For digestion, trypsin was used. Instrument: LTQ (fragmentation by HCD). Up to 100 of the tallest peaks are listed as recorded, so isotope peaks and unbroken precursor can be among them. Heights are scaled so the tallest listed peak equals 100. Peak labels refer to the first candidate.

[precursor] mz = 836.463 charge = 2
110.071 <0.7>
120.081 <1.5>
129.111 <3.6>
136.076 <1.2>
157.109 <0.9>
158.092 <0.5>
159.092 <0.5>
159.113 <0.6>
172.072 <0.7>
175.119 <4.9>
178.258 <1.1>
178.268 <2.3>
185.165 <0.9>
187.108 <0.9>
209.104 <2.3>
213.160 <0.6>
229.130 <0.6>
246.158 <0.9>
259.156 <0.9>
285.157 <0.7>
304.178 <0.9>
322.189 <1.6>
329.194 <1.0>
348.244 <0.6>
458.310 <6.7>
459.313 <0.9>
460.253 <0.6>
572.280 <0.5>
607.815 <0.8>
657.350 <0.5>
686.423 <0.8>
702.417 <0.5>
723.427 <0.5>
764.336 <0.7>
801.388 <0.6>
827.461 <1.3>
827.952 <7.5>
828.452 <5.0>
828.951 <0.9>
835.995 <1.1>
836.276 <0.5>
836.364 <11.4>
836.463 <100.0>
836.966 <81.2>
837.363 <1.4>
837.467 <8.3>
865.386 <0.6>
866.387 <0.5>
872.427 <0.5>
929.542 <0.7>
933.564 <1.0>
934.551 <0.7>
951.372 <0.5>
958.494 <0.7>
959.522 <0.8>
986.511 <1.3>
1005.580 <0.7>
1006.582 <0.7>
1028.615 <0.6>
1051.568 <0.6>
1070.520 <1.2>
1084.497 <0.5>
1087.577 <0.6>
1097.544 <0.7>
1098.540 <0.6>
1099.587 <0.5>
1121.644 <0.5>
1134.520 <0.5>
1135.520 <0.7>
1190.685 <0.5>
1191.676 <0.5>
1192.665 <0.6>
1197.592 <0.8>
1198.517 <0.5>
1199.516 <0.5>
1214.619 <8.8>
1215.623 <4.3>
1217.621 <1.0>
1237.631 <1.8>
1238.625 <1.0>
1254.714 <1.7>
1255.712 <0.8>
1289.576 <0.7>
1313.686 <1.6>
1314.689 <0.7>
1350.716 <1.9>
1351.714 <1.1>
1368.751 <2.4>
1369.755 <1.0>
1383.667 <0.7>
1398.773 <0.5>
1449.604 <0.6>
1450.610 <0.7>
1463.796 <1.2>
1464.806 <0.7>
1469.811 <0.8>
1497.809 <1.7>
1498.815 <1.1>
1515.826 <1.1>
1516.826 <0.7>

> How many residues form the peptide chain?
The peptide is 15 residues long.

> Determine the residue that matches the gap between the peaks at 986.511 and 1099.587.
Spacing 113.076 -> leucine or isoleucine (L/I), residue mass 113.084.

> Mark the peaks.
y1 +R	175.12
y2 +A	246.16
y4 +VL	458.31
y6 +ID	686.42
y9 +SGE	959.52
y10 +Q	1087.58
y13 +PAL	1368.75
y14 +F	1515.83
b2 +RF	304.18
b9	986.51
b10 +I	1099.59
b11 +D	1214.62
b11^2	607.82
b12 +V	1313.69
b12^2	657.35
b14 +LA	1497.81
y1-H2O	157.11
y1-NH3	158.09
y2-NH3	229.13
b11-NH3	1197.59
a14	1469.81
p-H2O^2	827.46
p-NH3^2	827.95
p^2	836.46
internal-VL-CO	185.17
internal-VL	213.16
immonium F	120.08
y4 isotope	459.31
p-NH3^2 isotope	828.45
p-NH3^2 2nd isotope	828.95
p^2 isotope	836.97
p^2 2nd isotope	837.47
b11 isotope	1215.62
b12 isotope	1314.69
y13 isotope	1369.76
b14 isotope	1498.82
y14 isotope	1516.83

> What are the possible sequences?
  RFPALQSGEIDVLAR - very strong, 99%

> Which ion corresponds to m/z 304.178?
The annotation at m/z 304.178 is b2, which stands for the first 2 residues (RF), charge 1+.

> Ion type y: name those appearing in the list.
y1, y2, y4, y6, y9, y10, y13 and y14.

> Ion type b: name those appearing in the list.
b2, b9, b10, b11, b12 and b14.

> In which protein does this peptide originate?
General L-amino acid ABC transporter, substrate-binding protein (aapJ, Q2K902), residues 95 to 109.